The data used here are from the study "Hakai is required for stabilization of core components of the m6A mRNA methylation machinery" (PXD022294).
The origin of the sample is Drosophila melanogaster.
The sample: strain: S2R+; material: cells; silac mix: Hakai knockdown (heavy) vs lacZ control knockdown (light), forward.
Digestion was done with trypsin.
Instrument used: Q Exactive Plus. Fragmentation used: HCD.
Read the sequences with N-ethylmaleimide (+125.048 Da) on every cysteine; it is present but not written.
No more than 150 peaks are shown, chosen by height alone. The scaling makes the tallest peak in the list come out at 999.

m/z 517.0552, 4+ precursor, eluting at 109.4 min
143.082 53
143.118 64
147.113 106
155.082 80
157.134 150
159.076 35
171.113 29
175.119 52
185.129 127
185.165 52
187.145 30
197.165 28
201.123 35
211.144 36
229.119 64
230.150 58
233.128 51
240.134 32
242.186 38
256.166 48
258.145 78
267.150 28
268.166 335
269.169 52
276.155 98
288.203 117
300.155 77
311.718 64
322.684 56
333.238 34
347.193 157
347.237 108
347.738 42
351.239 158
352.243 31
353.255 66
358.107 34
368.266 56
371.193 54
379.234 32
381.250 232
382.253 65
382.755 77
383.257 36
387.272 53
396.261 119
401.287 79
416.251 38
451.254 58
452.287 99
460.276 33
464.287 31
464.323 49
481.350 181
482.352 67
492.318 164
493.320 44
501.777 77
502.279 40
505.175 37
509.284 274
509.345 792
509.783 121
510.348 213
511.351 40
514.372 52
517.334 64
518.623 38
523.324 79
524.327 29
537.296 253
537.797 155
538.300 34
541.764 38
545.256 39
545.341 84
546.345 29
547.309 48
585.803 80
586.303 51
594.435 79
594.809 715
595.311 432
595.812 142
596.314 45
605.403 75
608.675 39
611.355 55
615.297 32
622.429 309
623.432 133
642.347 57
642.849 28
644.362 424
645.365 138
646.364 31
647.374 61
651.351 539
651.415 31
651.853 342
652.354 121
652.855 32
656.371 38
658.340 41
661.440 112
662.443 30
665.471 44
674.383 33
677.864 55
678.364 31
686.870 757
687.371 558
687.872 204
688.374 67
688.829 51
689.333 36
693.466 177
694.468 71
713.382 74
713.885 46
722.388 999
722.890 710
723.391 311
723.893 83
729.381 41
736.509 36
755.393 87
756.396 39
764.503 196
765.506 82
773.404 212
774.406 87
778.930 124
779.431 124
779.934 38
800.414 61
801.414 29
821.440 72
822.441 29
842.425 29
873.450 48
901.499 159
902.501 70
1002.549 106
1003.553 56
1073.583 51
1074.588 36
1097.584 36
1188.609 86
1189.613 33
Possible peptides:
- KIPGLLAALDATKEPSIAEK (confidence 99%)
Modified residues: none; Chemical formula: C93H161N23O29; Monoisotopic mass: 2064.1831 Da; Mass error: +4.2 ppm; Matched intensity: 85%; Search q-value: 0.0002; Neutral mass: 2064.192 Da; Residues whose order the peaks leave open: K1-I2, P3-G4
Fragment assignments:
147.113 y_1
276.155 y_2
347.193 y_3
460.276 y_4
547.309 y_5
644.362 y_6
322.684 y_6²⁺
773.404 y_7
901.499 y_8
451.254 y_8²⁺
1002.549 y_9
501.777 y_9²⁺
1073.583 y_10
537.296 y_10²⁺
1188.609 y_11
594.809 y_11²⁺
651.351 y_12²⁺
686.870 y_13²⁺
722.388 y_14²⁺
778.930 y_15²⁺
608.675 y_18³⁺
242.186 b_2
396.261 b_4
509.345 b_5
622.429 b_6
311.718 b_6²⁺
693.466 b_7
347.237 b_7²⁺
764.503 b_8
382.755 b_8²⁺
258.145 y_2-H2O
755.393 y_7-H2O
585.803 y_11-H2O²⁺
642.347 y_12-H2O²⁺
677.864 y_13-H2O²⁺
713.382 y_14-H2O²⁺
379.234 b_4-NH3
492.318 b_5-NH3
605.403 b_6-NH3
523.324 b_11-H2O²⁺
368.266 a_4
481.350 a_5
594.435 a_6
665.471 a_7
736.509 a_8
143.082 int. AA
143.118 int. GL-CO
155.082 int. PG
157.134 int. LA-CO
171.113 int. GL
185.129 int. LA
201.123 int. SI
211.144 int. IP
229.119 int. LD
230.150 int. TK
256.166 int. LAA
268.166 int. IPG
300.155 int. ALD
371.193 int. AALD
381.250 int. IPGL
452.287 int. PGLLA
269.169 int. IPG 13C
347.738 b_7²⁺ 13C
382.253 int. IPGL 13C
383.257 b_8²⁺ 13C
482.352 a_5 13C
493.320 b_5-NH3 13C
502.279 y_9²⁺ 13C
510.348 b_5 13C
511.351 b_5 13C2
537.797 y_10²⁺ 13C
538.300 y_10²⁺ 13C2
586.303 y_11-H2O²⁺ 13C
595.311 y_11²⁺ 13C
595.812 y_11²⁺ 13C2
596.314 y_11²⁺ 13C3
623.432 b_6 13C
642.849 y_12-H2O²⁺ 13C
645.365 y_6 13C
646.364 y_6 13C2
651.853 y_12²⁺ 13C
652.354 y_12²⁺ 13C2
652.855 y_12²⁺ 13C3
678.364 y_13-H2O²⁺ 13C
687.371 y_13²⁺ 13C
687.872 y_13²⁺ 13C2
688.374 y_13²⁺ 13C3
694.468 b_7 13C
713.885 y_14-H2O²⁺ 13C
722.890 y_14²⁺ 13C
723.391 y_14²⁺ 13C2
723.893 y_14²⁺ 13C3
756.396 y_7-H2O 13C
765.506 b_8 13C
774.406 y_7 13C
779.431 y_15²⁺ 13C
779.934 y_15²⁺ 13C2
902.501 y_8 13C
1003.553 y_9 13C
1074.588 y_10 13C
1189.613 y_11 13C